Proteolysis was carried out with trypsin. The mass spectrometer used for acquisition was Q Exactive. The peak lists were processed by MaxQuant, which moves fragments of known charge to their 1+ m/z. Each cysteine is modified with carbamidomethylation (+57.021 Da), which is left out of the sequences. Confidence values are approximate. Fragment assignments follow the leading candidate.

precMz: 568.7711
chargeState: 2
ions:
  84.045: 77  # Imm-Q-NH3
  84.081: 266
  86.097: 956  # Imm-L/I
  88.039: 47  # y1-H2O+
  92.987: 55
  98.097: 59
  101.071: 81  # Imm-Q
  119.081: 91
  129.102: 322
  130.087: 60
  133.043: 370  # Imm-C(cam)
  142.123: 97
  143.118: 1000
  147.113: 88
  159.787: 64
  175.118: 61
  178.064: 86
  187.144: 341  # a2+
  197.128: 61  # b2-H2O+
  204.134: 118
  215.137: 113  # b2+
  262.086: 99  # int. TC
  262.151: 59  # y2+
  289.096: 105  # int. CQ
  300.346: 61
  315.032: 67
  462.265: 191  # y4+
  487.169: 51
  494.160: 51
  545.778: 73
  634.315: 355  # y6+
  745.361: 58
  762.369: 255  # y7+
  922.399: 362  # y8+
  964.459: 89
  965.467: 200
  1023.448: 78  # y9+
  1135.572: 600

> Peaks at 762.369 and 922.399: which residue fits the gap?
Gap: 160.030 | Match: cysteine (C) with carbamidomethylation | Residue mass: 160.031

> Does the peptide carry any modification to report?
Negative.

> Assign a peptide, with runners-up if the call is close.
ITCQGDSLRS (99%)

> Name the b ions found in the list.
b2.

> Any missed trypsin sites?
The missed-cleavage count is 1, with no cut after R9.

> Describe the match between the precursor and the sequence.
By calculation the m/z is 568.7719, which means an error of -1.3 ppm.

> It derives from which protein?
Immunoglobulin lambda variable 3-19 (IGLV3-19, P01714), residues 39 to 48.